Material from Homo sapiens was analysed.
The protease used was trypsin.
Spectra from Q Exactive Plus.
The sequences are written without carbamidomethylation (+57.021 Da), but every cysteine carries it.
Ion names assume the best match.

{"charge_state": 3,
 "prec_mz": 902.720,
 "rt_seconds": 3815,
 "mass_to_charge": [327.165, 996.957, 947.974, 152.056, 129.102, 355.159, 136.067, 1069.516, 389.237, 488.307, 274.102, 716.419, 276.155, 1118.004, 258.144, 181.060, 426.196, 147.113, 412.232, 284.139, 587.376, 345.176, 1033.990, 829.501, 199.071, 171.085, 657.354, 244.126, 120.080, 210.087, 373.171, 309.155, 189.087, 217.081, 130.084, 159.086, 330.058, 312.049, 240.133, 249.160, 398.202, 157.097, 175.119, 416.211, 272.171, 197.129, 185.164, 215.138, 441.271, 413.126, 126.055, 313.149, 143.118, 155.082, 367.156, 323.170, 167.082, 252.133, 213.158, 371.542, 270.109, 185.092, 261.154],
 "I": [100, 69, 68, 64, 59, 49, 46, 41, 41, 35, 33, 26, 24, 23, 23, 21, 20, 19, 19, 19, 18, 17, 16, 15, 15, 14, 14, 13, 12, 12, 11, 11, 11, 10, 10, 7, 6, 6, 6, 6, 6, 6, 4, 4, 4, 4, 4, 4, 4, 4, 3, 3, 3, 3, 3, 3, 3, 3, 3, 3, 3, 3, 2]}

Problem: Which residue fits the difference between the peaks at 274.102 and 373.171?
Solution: Observed difference: 99.069. Matching residue: valine (V). Residue mass: 99.068.

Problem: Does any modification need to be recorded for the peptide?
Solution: Yes. The peptide carries the following: phosphorylation on T13 and phosphorylation on T15.

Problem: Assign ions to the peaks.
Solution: [(129.102, "y1-H2O"), (147.113, "y1"), (189.087, "a2"), (199.071, "b2-H2O"), (217.081, "b2"), (244.126, "internal SGV"), (258.144, "y2-H2O"), (270.109, "internal GDP"), (274.102, "b3"), (276.155, "y2"), (345.176, "a4"), (355.159, "b4-H2O"), (373.171, "b4"), (389.237, "y3"), (412.232, "internal PWK"), (426.196, "b5-H2O"), (441.271, "internal LEVV"), (488.307, "y4"), (587.376, "y5"), (716.419, "y6"), (829.501, "y7"), (996.957, "y16-H3PO4++")]

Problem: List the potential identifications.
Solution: ESGVAGDPWKEET(ph)DT(ph)DLEVVLEK - 0.99